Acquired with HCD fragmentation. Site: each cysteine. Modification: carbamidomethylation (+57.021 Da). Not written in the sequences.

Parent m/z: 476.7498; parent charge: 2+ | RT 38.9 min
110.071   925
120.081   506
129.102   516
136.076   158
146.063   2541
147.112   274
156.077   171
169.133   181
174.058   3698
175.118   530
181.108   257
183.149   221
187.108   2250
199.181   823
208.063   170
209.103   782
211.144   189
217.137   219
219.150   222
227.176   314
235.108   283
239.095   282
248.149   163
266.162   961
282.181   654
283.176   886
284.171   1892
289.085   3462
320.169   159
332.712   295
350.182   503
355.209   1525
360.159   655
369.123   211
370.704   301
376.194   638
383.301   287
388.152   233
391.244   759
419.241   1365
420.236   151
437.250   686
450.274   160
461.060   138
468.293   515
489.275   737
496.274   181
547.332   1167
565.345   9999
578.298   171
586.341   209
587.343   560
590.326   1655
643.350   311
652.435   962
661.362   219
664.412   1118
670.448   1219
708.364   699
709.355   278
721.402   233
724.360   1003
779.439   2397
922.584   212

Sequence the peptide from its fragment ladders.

Precursor m/z 476.7498 at 2+ works out to 951.485 Da neutral mass.

y-ion ladder, read starting at the C-terminus, from H2O plus a proton (19.018):
y1 147.112: +128.094 = K
y2 284.171: +137.059 = H
y3 355.209: +71.038 = A
y4 468.293: +113.084 = L/I
y5 565.345: +97.052 = P
y6 664.412: +99.067 = V
y7 779.439: +115.027 = D
Last y -> MH+ (whole peptide): 173.05 = M with the terminal +42.01

b ladder, starting at 1.007 for a proton, read from the N-terminus:
b1 174.058: +173.051 = M with the terminal +42.01
b2 289.085: +115.027 = D
b3 388.152: +99.067 = V

The peptide comes out as (ac)-MDVPLAHK, calculated mass 951.485 Da. These steps cannot tell L from I.

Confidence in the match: 99%
Assignments: Imm-H (110.071), y1-18 (129.102), a1 (146.063), y1 (147.112), b1 (174.058), int(AH-28) (181.108), int(PL-28) (183.149), int(AH) (209.103), int(PL) (211.144), y2-18 (266.162), int(PLA) (282.181), y5^2+ (283.176), y2 (284.171), b2 (289.085), y6^2+ (332.712), y3 (355.209), a3 (360.159), b3 (388.152), int(PLAH) (419.241), y4 (468.293), y5 (565.345), y6 (664.412), y7 (779.439)